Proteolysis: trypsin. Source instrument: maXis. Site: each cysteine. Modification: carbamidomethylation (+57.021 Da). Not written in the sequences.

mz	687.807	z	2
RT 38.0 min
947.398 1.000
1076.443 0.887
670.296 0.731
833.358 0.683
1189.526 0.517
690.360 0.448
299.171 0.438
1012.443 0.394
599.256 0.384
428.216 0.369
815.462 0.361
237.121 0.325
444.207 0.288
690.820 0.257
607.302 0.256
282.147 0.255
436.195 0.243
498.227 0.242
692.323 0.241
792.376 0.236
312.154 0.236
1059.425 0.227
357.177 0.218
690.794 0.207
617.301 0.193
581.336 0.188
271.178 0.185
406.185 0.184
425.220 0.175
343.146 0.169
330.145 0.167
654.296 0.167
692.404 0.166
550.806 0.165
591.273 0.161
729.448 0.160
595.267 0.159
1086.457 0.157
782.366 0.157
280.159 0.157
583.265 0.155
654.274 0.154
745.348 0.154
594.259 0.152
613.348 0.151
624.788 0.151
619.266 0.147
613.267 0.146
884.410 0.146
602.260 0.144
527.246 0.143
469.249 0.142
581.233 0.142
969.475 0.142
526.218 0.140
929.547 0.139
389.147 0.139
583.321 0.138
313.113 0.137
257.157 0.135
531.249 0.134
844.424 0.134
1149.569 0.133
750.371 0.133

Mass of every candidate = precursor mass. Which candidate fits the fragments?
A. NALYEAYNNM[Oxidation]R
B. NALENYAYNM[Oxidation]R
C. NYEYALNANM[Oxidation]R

Answer: B, NALENYAYNM[Oxidation]R.

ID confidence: almost certain
Annotation: 947.398 y7, 1076.443 y8, 670.296 y5, 833.358 y6, 1189.526 y9, 299.171 b3, 1012.443 y8-CH4SO, 599.256 y4, 428.216 b4, 282.147 b3-NH3, 436.195 y3, 1059.425 y8-NH3, 357.177 internal-LEN, 271.178 a3, 595.267 y9++